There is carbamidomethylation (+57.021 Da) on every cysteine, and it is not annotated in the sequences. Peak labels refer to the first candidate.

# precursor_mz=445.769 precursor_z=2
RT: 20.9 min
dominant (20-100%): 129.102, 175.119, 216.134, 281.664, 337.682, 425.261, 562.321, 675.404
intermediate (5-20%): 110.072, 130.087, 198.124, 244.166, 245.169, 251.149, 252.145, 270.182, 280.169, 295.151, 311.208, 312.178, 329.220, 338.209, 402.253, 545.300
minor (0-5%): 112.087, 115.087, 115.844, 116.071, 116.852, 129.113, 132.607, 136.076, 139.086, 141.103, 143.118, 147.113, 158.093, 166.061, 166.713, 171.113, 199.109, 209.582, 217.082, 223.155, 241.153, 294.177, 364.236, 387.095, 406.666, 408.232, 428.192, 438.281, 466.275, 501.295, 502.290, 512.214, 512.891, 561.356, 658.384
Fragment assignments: y4 562.321 | y1 175.119 | y5 675.404 | y4^2 281.664 | y3 425.261 | b2 216.134 | y2 312.178 | LH internal 251.149 | immonium H 110.072 | y5^2 338.209 | b3-H2O 311.208 | b3 329.220 | y6^2 402.253 | y2-NH3 295.151 | b2-H2O 198.124 | y4-NH3 545.300 | LH-CO internal 223.155 | immonium R 129.113 | a4 438.281 | y3-NH3 408.232 | LHI internal 364.236 | immonium R-NH3 112.087 | y1-NH3 158.093 | y5-NH3 658.384 | b5-H2O 561.356 | b4 466.275 | b2-NH3 199.109 | LHIH internal 501.295
Best match: SKLHIHR (confidence 99%)
PTMs: none
Chemical formula: C39H67N15O9
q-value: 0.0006
Taxon: Homo sapiens
Measured neutral mass: 889.523 Da

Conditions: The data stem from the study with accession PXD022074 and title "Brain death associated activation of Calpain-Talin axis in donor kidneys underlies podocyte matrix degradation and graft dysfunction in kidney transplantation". The biological material was derived from Homo sapiens. Experimental condition: run type: fraction series; material: kidney cortex biopsy, pooled; fraction: gel slice 22. Digested with trypsin. Acquisition was done on Q Exactive HF.